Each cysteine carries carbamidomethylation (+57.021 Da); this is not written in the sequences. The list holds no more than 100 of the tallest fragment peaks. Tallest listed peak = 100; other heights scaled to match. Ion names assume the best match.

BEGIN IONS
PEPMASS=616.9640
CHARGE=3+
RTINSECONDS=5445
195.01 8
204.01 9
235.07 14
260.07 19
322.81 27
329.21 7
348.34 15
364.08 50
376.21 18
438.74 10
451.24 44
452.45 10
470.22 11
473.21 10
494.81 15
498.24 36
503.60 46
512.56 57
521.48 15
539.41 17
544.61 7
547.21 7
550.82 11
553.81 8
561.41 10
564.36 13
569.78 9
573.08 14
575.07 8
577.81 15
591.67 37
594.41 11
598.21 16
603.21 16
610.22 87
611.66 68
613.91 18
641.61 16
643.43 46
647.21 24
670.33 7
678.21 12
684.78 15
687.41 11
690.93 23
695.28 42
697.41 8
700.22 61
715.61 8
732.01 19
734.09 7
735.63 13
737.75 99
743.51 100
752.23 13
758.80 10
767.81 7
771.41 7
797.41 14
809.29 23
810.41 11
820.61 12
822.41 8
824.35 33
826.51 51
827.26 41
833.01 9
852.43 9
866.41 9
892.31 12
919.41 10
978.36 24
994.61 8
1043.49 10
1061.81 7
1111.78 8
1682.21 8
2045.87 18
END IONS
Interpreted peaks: 195.01 [b2+], 204.01 [y2+], 348.34 [y6++], 364.08 [y3+], 451.24 [y4+], 470.22 [b4+ or y8++], 503.60 [b9-H2O++ or b9-NH3++], 512.56 [b9++], 547.21 [y5-NH3+], 564.36 [y5+], 577.81 [b10++], 598.21 [y15+++], 641.61 [y11++], 643.43 [b11++], 678.21 [y6-NH3+], 695.28 [y6+], 700.22 [b12++], 743.51 [b13++], 809.29 [b7+], 810.41 [b7+ 13C], 826.51 [y7+], 892.31 [b8-H2O+]
Top hit: GHFQPNQTIMMLSCGK (prob. 0.99)
Chemical formula: C78H125N23O23S3
Mass error: +11.9 ppm
Matched intensity: 40%
Bond coverage: 10 of 15
Species: Desulfonema magnum
Observed mass: 1847.870 Da
Order not fixed by the main ion series: F3-P5, N6-Q7, T8-I9, G15-K16

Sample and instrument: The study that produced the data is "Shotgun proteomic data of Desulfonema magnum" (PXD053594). The biological source of the sample is Desulfonema magnum str. Montpellier. Recorded for this sample: material: cells; medium: propionate; extract: whole-cell lysate, in-solution tryptic digest (shotgun). Cleavage enzyme: trypsin. The data come from Bruker Daltonics amaZon series. Fragment tolerance: 0.5 m/z.